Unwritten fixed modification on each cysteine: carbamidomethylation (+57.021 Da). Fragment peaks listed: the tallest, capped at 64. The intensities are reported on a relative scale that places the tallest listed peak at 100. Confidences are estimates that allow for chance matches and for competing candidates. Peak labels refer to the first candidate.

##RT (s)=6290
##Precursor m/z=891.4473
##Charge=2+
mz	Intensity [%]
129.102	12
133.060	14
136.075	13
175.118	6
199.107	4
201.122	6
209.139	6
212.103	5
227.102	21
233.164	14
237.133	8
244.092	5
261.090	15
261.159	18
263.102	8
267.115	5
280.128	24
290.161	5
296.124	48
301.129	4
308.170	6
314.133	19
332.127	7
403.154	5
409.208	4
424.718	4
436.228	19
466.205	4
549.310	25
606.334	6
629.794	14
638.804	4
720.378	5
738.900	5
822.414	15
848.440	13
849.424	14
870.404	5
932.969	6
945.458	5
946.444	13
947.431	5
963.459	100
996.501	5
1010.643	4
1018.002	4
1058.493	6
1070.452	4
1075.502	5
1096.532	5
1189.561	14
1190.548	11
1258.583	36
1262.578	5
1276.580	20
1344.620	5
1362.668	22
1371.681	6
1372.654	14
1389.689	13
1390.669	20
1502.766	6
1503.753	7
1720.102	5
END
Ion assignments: 133.06 = y1 +N; 280.13 = y2 +F; 237.13 = b2 +HV; 308.17 = b3 +A; 436.23 = b4 +Q; 549.31 = b5 +L; 606.33 = b6 +G; 720.38 = b7 +N; 848.44 = b8 +Q; 424.72 = b8 2+; 963.46 = b9 +D; 1189.56 = b11 +PE; 1276.58 = b12 +S; 638.80 = b12 2+; 1389.69 = b13 +I; 1502.77 = b14 +L; 263.10 = y2-NH3; 290.16 = b3-H2O; 945.46 = b9-H2O; 946.44 = b9-NH3; 1258.58 = b12-H2O; 629.79 = b12-H2O 2+; 1371.68 = b13-H2O; 1372.65 = b13-NH3; 209.14 = a2; 199.11 = internal PE-CO; 201.12 = internal SI; 227.10 = internal PE; 233.16 = internal LF-CO; 244.09 = internal QD; 261.16 = internal LF; 296.12 = internal PES-H2O; 314.13 = internal PES
Likeliest peptide: HVAQLGNQDPESILFN (confidence 99%)
Theoretical neutral mass: 1780.8744 Da
Precursor mass error: +3.2 ppm
Explained intensity: 69%
Bonds covered: 13 of 15

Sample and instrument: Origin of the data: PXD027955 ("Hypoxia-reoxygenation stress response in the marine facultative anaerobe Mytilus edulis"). Origin (species): Mytilus edulis. Sample conditions: material: digestive gland mitochondria; extract: phosphoprotein enrichment; treatment: hypoxia-reoxygenation (10 min anoxia, 15 min reoxygenation). The protease used was trypsin. The instrument used was Q Exactive.